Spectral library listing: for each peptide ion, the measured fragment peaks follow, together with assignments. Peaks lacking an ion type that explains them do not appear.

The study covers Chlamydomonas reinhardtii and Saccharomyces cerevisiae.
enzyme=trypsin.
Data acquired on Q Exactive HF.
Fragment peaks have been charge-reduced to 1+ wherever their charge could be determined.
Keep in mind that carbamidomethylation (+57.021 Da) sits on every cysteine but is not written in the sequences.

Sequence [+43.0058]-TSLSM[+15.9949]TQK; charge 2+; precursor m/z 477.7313
74.061 : 6933 imm(T)
84.045 : 815 imm(Q-NH3)
84.081 : 1472 imm(K-NH3)
86.097 : 7880 imm(L/I)
101.072 : 774 imm(Q)
104.053 : 375 imm(M)
117.066 : 1644 a1+
129.102 : 3161 y1-H2O+
130.087 : 1174 y1-NH3+
145.061 : 5063 b1+
147.113 : 3037 y1+
214.082 : 4575 b2-H2O+
232.093 : 544 b2+
257.161 : 589 y2-H2O+
258.146 : 1096 y2-NH3+
275.172 : 994 y2+
318.112 : 310 internal-SM[+15.9949]T-H2O
327.167 : 750 b3-H2O+
336.121 : 262 internal-SM[+15.9949]T
345.179 : 508 b3+
358.212 : 339 y3-H2O+
376.218 : 2209 y3+
396.704 : 624 y7-H2O++
459.258 : 410 y4-CH4SO+
469.224 : 671 precursor-NH3++
523.252 : 1159 y4+
546.289 : 4528 y5-CH4SO+
592.274 : 1028 y5-H2O+
610.286 : 9999 y5+
659.369 : 1312 y6-CH4SO+
723.373 : 3408 y6+
746.401 : 2632 y7-CH4SO+
793.378 : 232 y7-NH3+
810.401 : 2408 y7+
Probability correct: 90%